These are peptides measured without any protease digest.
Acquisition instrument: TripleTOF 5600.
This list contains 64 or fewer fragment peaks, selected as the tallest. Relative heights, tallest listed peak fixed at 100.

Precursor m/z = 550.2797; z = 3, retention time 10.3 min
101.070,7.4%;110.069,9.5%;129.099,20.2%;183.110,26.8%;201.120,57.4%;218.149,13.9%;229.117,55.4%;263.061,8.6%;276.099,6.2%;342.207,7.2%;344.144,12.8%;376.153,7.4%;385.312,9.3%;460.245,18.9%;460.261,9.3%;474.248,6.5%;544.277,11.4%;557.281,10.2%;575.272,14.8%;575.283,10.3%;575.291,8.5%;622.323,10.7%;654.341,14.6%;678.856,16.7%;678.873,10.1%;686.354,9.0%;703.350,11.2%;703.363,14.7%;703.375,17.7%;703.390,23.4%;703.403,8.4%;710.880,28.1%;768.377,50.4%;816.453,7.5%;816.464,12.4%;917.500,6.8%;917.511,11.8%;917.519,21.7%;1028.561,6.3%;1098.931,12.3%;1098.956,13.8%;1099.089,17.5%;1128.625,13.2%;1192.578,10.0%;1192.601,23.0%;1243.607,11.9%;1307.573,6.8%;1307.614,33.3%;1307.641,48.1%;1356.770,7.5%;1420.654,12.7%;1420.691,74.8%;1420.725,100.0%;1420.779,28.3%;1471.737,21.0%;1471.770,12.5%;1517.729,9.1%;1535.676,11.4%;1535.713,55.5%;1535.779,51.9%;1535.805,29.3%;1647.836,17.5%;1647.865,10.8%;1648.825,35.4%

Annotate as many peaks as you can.
101.070 -> Imm-Q | 129.099 -> y1-18 | 201.120 -> a2 | 218.149 -> y2 | 229.117 -> b2 | 276.099 -> internal-M(ox)Q | 342.207 -> b3 | 344.144 -> internal-DLD | 376.153 -> internal-LDM(ox) | 460.245 -> y4 | 474.248 -> y12(3+) | 544.277 -> p-18(3+) | 557.281 -> y5-18 | 575.283 -> y5 | 622.323 -> y11-64(2+) | 654.341 -> y11(2+) | 678.856 -> y12-64(2+) | 686.354 -> y6-17 | 703.375 -> y6 | 710.880 -> y12(2+) | 768.377 -> y13(2+) | 816.453 -> y7 | 917.500 -> y8 | 1028.561 -> y9-17 | 1192.601 -> y10 | 1307.614 -> y11 | 1420.725 -> y12 | 1471.737 -> y13-64 | 1517.729 -> y13-18 | 1535.713 -> y13 | 1648.825 -> p

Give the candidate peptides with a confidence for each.
LDLDM(ox)QTIKDNQAK [confident, 99%]